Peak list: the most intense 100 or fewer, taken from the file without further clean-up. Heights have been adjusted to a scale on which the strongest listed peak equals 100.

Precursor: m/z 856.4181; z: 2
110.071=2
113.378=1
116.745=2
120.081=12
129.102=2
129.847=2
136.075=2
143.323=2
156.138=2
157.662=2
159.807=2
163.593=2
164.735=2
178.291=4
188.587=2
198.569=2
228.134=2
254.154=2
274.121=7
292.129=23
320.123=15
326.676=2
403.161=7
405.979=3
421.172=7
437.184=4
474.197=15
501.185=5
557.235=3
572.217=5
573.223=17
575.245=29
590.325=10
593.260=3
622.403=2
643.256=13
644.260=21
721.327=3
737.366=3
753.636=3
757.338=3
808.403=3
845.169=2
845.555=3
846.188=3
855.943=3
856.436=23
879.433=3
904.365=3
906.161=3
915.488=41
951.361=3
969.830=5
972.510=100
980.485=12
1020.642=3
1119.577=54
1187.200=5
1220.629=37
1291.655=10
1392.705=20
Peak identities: 590.325 [y5]; 915.488 [y8]; 972.510 [y9]; 1119.577 [y10]; 1220.629 [y11]; 1291.655 [y12]; 1392.705 [y13]; 320.123 [b2]; 421.172 [b3]; 593.260 [b5]; 403.161 [b3-H2O]; 474.197 [b4-H2O]; 575.245 [b5-H2O]; 292.129 [a2]; 228.134 [int(LN)]; 120.081 [imm. F]
Peptide: (cam)-DFTATFGPLDSLNTR
How sure: possible
Other contenders: D(cam)FTATFGPLDSLNTR, unlikely
These differ only in where the modification sits.
Precursor neutral mass: 1710.822 Da

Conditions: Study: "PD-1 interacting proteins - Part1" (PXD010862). The sample was obtained from Mus musculus. The study identifies proteins interacting with the coinhibitory receptor PD-1 in primary mouse CD4+ effector T cells by affinity purification of endogenously Twin-Strep-tagged PD-1 followed by mass spectrometry. Cells from PD-1-OST knock-in mice and from wild-type control mice were left unstimulated or treated with pervanadate for 2, 5 or 15 min, in three independent biological replicates. Recorded for this sample: material: CD4+ effector T cells; extract: Strep-Tactin affinity purification of PD-1 complexes. Digestion: trypsin. Which instrument? Orbitrap Fusion Lumos. Where isotope peaks gave a fragment's charge, it was converted to its singly charged m/z.